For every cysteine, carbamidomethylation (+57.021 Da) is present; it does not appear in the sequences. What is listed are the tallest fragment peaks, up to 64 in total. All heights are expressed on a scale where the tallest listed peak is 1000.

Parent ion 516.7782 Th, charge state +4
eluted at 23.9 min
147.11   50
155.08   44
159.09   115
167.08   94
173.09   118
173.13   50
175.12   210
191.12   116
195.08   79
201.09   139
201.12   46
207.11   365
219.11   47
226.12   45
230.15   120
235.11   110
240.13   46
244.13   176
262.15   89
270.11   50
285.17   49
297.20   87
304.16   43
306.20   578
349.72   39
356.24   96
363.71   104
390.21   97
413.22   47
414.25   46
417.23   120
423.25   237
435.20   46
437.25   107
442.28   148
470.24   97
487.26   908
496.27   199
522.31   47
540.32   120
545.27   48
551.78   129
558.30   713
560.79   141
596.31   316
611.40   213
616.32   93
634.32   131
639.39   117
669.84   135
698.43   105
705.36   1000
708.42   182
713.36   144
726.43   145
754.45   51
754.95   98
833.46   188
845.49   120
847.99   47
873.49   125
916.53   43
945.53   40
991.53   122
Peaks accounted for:
ion	m/z
y1 +R	175.12
y2 +S	262.15
y3 +Q	390.21
y4 +P	487.26
y4²⁺	244.13
y5 +A	558.30
y6 +F	705.36
y7 +K	833.46
y7²⁺	417.23
y9 +GT	991.53
y9²⁺	496.27
y10²⁺ +E	560.79
y11²⁺ +A	596.31
y12²⁺ +F	669.84
y13²⁺ +S	713.36
b3 +AKR	356.24
b5 +PS	540.32
b6 +V	639.39
b7 +S	726.43
b7²⁺	363.71
b8 +F	873.49
b8²⁺	437.25
b12²⁺	616.32
y4-NH3	470.24
y10-H2O²⁺	551.78
b5-H2O	522.31
b7-H2O	708.42
a6	611.40
a7	698.43
int(AE-CO)	173.09
int(FA-CO)	191.12
int(AE)	201.09
int(SF-CO)	207.11
int(FA)	219.11
int(PQ)	226.12
int(TK)	230.15
int(SF)	235.11
Best match: AKRPSVSFAEGTKFAPQSR
Confidence: confident, 99%
Formula: C91H146N28O27 | Precursor error: -3.6 ppm | Share of listed intensity explained: 75% | Neutral mass: 2063.084 Da | Order taken from the database: A1-R3, P4-S5, G11-T12

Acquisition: The sample derives from Homo sapiens. Recorded for this sample: clinical group: rheumatoid arthritis; material: CD14+ monocytes; method: LC-MS/MS Q Exactive. Proteins were subjected to digestion with trypsin. The data were collected using HCD fragmentation.